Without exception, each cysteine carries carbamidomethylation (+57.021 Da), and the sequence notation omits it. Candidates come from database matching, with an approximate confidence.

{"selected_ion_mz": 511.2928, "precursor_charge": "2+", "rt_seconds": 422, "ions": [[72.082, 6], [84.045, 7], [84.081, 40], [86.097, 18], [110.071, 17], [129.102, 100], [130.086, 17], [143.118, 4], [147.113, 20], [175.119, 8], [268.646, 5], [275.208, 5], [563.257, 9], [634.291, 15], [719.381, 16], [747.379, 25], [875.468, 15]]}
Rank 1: RGGYEALKK 99%
PTMs: none; Theoretical neutral mass: 1020.5716 Da; Bond coverage: 4 of 8; From protein: NADH-quinone oxidoreductase subunit F (MXAN_1085, Q1DDC8); Residues: 30-38; Species: Myxococcus xanthus; Neutral mass: 1020.571 Da
Matched peaks:
84.045,Imm-E-H2O
84.081,Imm-K-NH3
86.097,Imm-L/I
129.102,y1-H2O
130.086,y1-NH3
147.113,y1
275.208,y2
563.257,b5
634.291,b6
719.381,a7
747.379,b7
875.468,b8

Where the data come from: The sample under study is from Myxococcus xanthus DK 1622. Recorded for this sample: strain: DK1622 derivative. Digestion was done with trypsin. These spectra were measured on Q Exactive.